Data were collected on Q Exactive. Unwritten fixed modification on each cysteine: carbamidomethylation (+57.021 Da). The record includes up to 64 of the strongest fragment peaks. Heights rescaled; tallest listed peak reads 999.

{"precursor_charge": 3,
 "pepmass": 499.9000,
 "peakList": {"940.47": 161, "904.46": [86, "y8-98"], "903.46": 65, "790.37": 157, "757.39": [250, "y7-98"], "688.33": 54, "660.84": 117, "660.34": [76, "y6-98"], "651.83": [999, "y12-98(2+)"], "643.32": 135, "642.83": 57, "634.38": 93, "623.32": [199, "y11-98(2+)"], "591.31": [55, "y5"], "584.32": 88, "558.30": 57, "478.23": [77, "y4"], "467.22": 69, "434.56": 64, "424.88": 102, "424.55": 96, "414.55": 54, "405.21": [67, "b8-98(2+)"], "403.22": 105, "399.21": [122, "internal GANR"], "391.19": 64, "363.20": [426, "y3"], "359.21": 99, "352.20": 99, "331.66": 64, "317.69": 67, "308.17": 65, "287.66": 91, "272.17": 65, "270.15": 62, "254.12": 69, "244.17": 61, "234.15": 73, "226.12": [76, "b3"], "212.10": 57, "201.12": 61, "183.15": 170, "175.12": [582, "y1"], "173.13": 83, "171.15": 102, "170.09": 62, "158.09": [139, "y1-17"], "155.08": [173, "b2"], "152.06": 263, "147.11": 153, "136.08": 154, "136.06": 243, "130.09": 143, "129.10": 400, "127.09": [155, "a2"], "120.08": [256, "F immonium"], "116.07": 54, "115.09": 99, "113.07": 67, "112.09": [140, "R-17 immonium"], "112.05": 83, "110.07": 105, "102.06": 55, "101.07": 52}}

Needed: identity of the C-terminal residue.
R, that is, arginine.

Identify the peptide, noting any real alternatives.
PGANRFPS(+79.97)LDSTR (99%)

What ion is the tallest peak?
You are looking at y12-98(2+) at m/z 651.83, which corresponds to the last 12 residues (GANRFPSLDSTR), charge 2+ after loss of phosphoric acid.

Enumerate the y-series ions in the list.
y1, y3, y4 and y5.

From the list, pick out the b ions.
b2 and b3.

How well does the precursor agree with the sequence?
+0.6 ppm, based on a calculated m/z of 499.8997.